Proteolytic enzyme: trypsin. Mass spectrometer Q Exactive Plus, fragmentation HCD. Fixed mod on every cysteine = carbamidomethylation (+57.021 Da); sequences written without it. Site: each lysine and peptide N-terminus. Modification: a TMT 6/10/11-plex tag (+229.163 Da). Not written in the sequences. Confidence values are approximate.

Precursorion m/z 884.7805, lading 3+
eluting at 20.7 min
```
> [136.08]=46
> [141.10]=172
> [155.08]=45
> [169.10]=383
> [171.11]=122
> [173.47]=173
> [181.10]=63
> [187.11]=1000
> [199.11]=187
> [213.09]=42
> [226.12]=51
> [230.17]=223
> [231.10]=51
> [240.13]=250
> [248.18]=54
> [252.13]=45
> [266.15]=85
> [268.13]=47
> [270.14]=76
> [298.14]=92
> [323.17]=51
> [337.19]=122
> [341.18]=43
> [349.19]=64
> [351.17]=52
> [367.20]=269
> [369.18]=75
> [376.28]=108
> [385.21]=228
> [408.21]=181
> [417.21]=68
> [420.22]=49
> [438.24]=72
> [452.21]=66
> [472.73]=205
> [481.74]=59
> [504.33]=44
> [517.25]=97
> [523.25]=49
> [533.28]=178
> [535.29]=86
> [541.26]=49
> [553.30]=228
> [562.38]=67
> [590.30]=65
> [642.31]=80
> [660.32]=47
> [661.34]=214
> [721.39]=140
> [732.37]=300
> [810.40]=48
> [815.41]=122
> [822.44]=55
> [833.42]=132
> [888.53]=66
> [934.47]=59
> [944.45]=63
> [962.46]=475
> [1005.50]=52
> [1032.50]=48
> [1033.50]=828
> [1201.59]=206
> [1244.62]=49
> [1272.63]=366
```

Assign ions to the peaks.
[(187.11, "y2"), (385.21, "y4"), (553.30, "y6"), (721.39, "y8"), (822.44, "y9"), (533.28, "b3"), (590.30, "b4"), (661.34, "b5"), (732.37, "b6"), (833.42, "b7"), (962.46, "b8"), (1033.50, "b9"), (1201.59, "b11"), (1272.63, "b12"), (169.10, "y2-18"), (270.14, "y3-18"), (367.20, "y4-18"), (438.24, "y5-18"), (535.29, "y6-18"), (815.41, "b7-18"), (944.45, "b8-18"), (934.47, "a8"), (1005.50, "a9"), (171.11, "internal PT-28"), (181.10, "internal PT-18"), (199.11, "internal PT"), (213.09, "internal TE-18"), (231.10, "internal TE"), (240.13, "internal APA"), (266.15, "internal PAP"), (298.14, "internal EAP"), (337.19, "internal PAAP"), (341.18, "internal AAPT"), (369.18, "internal EAPA"), (230.17, "cleaved tag")]

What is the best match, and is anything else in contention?
STDGAATEAPAAPTSTTATPAPAPTPA (99%)

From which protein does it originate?
PH domain-containing protein (CTHT_0043960, G0S8Z2, Chaetomium thermophilum), residues 21 to 47.

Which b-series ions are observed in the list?
b3, b4, b5, b6, b7, b8, b9, b11 and b12.